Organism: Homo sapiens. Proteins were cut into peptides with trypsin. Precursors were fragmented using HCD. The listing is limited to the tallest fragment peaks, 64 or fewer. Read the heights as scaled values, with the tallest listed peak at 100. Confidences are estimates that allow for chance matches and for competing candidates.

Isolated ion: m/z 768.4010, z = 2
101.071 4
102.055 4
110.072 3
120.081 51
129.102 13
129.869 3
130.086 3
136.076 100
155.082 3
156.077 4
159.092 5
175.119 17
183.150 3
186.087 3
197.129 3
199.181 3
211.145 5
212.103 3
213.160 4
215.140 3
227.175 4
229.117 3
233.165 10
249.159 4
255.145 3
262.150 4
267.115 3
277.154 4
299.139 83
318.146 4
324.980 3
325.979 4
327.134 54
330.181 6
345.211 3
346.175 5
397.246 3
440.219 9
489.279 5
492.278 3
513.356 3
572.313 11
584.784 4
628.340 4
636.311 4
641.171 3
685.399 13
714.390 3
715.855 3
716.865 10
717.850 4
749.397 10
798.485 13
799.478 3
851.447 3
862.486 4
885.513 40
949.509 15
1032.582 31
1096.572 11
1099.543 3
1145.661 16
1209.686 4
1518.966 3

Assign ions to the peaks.
* 175.119 = y1 +R
* 262.150 = y2 +S
* 489.279 = y4 +NL
* 636.311 = y5 +M[+15.9949]
* 749.397 = y6 +I
* 862.486 = y7 +L
* 949.509 = y8 +S
* 1096.572 = y9 +F
* 1209.686 = y10 +L
* 327.134 = b2 +YY
* 440.219 = b3 +L
* 572.313 = y5-64
* 685.399 = y6-64
* 798.485 = y7-64
* 885.513 = y8-64
* 1032.582 = y9-64
* 1145.661 = y10-64
* 299.139 = a2
* 199.181 = internal LI-28
* 227.175 = internal LI
* 249.159 = internal YL-28
* 277.154 = internal YL
* 120.081 = imm F
* 136.076 = imm Y

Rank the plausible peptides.
YYLFSLIM[+15.9949]NLSR, 0.99